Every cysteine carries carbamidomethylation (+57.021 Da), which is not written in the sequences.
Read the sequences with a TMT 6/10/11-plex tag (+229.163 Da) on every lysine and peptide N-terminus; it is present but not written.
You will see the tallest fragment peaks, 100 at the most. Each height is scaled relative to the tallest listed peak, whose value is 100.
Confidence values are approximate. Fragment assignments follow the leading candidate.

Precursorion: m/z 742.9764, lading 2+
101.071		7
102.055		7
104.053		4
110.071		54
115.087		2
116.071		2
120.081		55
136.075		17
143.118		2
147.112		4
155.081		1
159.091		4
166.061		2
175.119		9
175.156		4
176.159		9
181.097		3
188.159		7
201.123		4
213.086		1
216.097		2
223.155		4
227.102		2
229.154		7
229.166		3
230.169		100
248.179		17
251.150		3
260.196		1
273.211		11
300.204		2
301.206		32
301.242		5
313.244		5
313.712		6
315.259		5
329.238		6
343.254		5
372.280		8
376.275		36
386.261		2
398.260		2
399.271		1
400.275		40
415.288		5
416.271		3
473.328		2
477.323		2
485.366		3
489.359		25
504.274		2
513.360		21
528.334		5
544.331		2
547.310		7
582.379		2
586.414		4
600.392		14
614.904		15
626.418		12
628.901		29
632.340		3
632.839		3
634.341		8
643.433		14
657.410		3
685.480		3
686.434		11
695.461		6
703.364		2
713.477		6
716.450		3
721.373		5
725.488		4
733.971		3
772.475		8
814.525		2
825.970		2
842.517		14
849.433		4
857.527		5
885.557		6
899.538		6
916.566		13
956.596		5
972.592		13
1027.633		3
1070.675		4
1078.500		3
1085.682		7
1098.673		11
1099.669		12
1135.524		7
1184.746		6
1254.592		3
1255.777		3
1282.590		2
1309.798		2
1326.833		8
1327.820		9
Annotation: y2 +PL (229.154), y3 +K (586.414), y4 +G (643.433), y5 +E (772.475), y6 +L (885.557), y7 +S (972.592), y8 +I (1085.682), y9 +V (1184.746), b1 +A (301.206), b2 +V (400.275), b3 +I (513.360), b4 +S (600.392), b5 +L (713.477), b6 +E (842.517), b7 +G (899.538), b8++ +K (628.901), b4-H2O (582.379), b5-H2O (695.461), a1 (273.211), a2 (372.280), a3 (485.366), a5 (685.480), a6 (814.525), p-H2O++ (733.971), internal EGK (544.331), internal LEGK (657.410), immonium E (102.055), tag ion (230.169)
Putative peptide: AVISLEGKPL (almost certain)
PTMs: only the fixed ones
Elemental formula: C63[13C]8H123N13[15N]2O18
Mass error: +0.2 ppm
Bond coverage: 8 of 9
Protein match: Cofilin-1 (CFL1, P23528)
Residues: 157-166
Specificity: one end was not made by the enzyme

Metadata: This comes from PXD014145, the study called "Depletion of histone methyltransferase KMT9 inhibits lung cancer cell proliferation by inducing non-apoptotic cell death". The sample was prepared from Homo sapiens. Proteins were digested with trypsin. Fragmentation: HCD; instrument: Q Exactive.